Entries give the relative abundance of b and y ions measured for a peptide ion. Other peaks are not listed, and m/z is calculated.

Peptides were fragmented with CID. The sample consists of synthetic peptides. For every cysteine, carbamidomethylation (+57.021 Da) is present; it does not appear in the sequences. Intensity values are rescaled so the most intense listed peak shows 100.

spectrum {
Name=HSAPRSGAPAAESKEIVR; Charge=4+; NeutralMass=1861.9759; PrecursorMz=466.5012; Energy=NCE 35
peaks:
• 175.119 <6.7> <y1>
• 183.768 <0.3> <b5+++>
• 194.139 <0.1> <y3++>
• 197.098 <1.3> <b4++>
• 215.475 <0.6> <y5+++>
• 225.098 <5.8> <b2>
• 244.485 <1.0> <y6+++>
• 255.465 <0.4> <b8+++>
• 274.187 <5.0> <y2>
• 275.148 <2.4> <b5++>
• 287.499 <0.2> <y7+++>
• 287.816 <1.8> <b9+++>
• 296.135 <2.0> <b3>
• 311.178 <0.6> <y8+++>
• 311.495 <0.6> <b10+++>
• 318.664 <0.6> <b6++>
• 322.708 <6.8> <y5++>
• 335.174 <0.8> <b11+++>
• 347.175 <3.1> <b7++>
• 366.224 <100.0> <y6++>
• 378.188 <1.0> <b12+++>
• 382.694 <5.4> <b8++>
• 387.271 <18.0> <y3>
• 393.188 <0.9> <b4>
• 407.199 <1.3> <b13+++>
• 409.895 <1.7> <y12+++>
• 431.220 <3.3> <b9++>
• 466.264 <0.2> <y8++>
• 466.738 <0.2> <b10++>
• 502.257 <29.2> <b11++>
• 516.314 <63.1> <y4>
• 523.290 <6.4> <y15+++>
• 530.606 <3.3> <b16+++>
• 549.289 <15.0> <b5>
• 550.309 <13.7> <y10++>
• 563.629 <7.9> <b17+++>
• 566.778 <48.0> <b12++>
• 610.294 <11.8> <b13++>
• 614.338 <2.8> <y12++>
• 636.321 <2.0> <b6>
• 644.409 <7.0> <y5>
• 657.854 <6.9> <y13++>
• 674.342 <3.5> <b14++>
• 693.343 <1.5> <b7>
• 731.441 <9.1> <y6>
• 738.863 <0.4> <b15++>
• 764.380 <3.6> <b8>
• 784.431 <0.7> <y15++>
• 795.405 <2.0> <b16++>
• 844.939 <0.1> <b17++>
• 860.484 <1.7> <y7>
• 861.433 <0.8> <b9>
• 931.521 <0.6> <y8>
• 932.470 <1.2> <b10>
• 1002.558 <0.3> <y9>
• 1003.507 <0.8> <b11>
• 1099.611 <0.1> <y10>
• 1132.549 <0.1> <b12>
}

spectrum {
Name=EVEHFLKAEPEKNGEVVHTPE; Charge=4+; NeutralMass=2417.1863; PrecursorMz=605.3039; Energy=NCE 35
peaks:
• 229.118 <1.4> <b2>
• 242.114 <0.7> <y4++>
• 245.113 <38.5> <y2>
• 248.114 <0.1> <b4++>
• 295.161 <0.9> <b7+++>
• 341.182 <1.1> <y6++>
• 346.161 <7.4> <y3>
• 358.161 <0.5> <b3>
• 361.854 <0.3> <b9+++>
• 370.524 <0.3> <y10+++>
• 394.205 <0.6> <b10+++>
• 413.539 <0.3> <y11+++>
• 434.214 <1.1> <y8++>
• 437.219 <1.7> <b11+++>
• 442.237 <1.3> <b7++>
• 445.889 <7.2> <y12+++>
• 477.756 <5.6> <b8++>
• 479.917 <0.7> <b12+++>
• 483.220 <3.1> <y4>
• 488.904 <3.9> <y13+++>
• 491.235 <2.5> <y9++>
• 512.583 <2.1> <y14+++>
• 517.932 <0.3> <b13+++>
• 542.277 <13.9> <b9++>
• 555.281 <6.3> <y15+++>
• 555.283 <6.3> <y10++>
• 579.953 <2.3> <b15+++>
• 582.288 <5.6> <y5>
• 590.803 <2.8> <b10++>
• 612.976 <1.0> <b16+++>
• 619.804 <0.4> <y11++>
• 641.999 <7.6> <y17+++>
• 642.288 <7.6> <b5>
• 645.999 <1.1> <b17+++>
• 655.325 <1.8> <b11++>
• 668.331 <28.9> <y12++>
• 681.357 <9.9> <y6>
• 687.685 <5.6> <y18+++>
• 725.367 <100.0> <b19+++>
• 730.699 <31.1> <y19+++>
• 732.852 <4.4> <y13++>
• 755.372 <6.4> <b6>
• 763.722 <3.0> <y20+++>
• 768.370 <10.8> <y14++>
• 776.394 <2.3> <b13++>
• 804.904 <1.0> <b14++>
• 810.399 <1.0> <y7>
• 867.421 <2.7> <y8>
• 869.426 <1.4> <b15++>
• 883.467 <2.2> <b7>
• 888.960 <0.5> <y16++>
• 918.960 <1.1> <b16++>
• 954.504 <0.8> <b8>
• 962.494 <0.8> <y17++>
• 968.494 <2.4> <b17++>
• 981.464 <1.2> <y9>
• 1031.024 <0.1> <y18++>
• 1037.024 <0.2> <b18++>
• 1083.547 <1.4> <b9>
• 1087.547 <0.1> <b19++>
• 1095.545 <0.1> <y19++>
• 1109.559 <0.1> <y10>
• 1238.601 <0.1> <y11>
• 1309.642 <0.1> <b11>
• 1335.654 <0.1> <y12>
}

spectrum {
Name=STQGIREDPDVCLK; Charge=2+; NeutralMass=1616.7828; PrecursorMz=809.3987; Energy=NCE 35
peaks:
• 260.197 <4.3> <y2>
• 317.146 <0.2> <b3>
• 374.167 <1.1> <b4>
• 386.701 <0.1> <b7++>
• 420.228 <9.6> <y3>
• 444.215 <4.9> <b8++>
• 487.251 <1.7> <b5>
• 488.226 <0.8> <y8++>
• 519.296 <26.0> <y4>
• 550.254 <2.0> <b10++>
• 566.277 <1.3> <y9++>
• 599.789 <4.1> <b11++>
• 622.819 <2.0> <y10++>
• 634.323 <4.7> <y5>
• 643.352 <1.5> <b6>
• 651.330 <2.8> <y11++>
• 679.804 <6.2> <b12++>
• 715.359 <1.5> <y12++>
• 731.376 <77.8> <y6>
• 736.346 <4.1> <b13++>
• 772.395 <6.2> <b7>
• 846.403 <3.7> <y7>
• 887.422 <100.0> <b8>
• 975.445 <1.1> <y8>
• 984.474 <2.1> <b9>
• 1099.501 <39.2> <b10>
• 1131.546 <4.6> <y9>
• 1198.570 <14.9> <b11>
• 1244.630 <11.0> <y10>
• 1301.652 <1.3> <y11>
• 1358.600 <6.9> <b12>
• 1429.710 <0.2> <y12>
• 1471.685 <10.9> <b13>
}